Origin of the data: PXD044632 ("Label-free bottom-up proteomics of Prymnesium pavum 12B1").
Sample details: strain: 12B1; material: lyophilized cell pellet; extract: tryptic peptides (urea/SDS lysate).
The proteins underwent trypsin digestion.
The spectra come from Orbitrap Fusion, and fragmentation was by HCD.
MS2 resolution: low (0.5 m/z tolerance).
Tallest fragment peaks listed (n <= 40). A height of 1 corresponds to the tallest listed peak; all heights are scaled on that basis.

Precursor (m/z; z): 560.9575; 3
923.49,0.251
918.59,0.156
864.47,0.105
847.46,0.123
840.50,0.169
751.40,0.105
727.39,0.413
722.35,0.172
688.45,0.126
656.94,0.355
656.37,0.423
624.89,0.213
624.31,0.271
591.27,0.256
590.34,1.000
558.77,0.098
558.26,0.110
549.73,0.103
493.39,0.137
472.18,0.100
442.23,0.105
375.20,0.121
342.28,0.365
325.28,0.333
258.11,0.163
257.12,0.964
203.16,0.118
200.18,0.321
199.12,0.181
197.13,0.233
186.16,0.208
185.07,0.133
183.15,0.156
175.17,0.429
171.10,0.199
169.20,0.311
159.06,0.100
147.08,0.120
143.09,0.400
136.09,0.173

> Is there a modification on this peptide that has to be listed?
Yes, it has oxidation on M8.

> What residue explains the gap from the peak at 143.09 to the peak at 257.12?
Difference 114.03, in line with asparagine (N) (residue mass 114.04).

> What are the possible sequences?
AANIPVQM(ox)LHPGFNR
Match probability: 0.99
Next best: none

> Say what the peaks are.
590.34 (y5) | 257.12 (b3) | 175.17 (y1) | 656.37 (y11++) | 727.39 (y6) | 143.09 (b2) | 342.28 (a4) | 591.27 (y5 iso1) | 840.50 (y7) | 493.39 (y4) | 558.26 (y9++)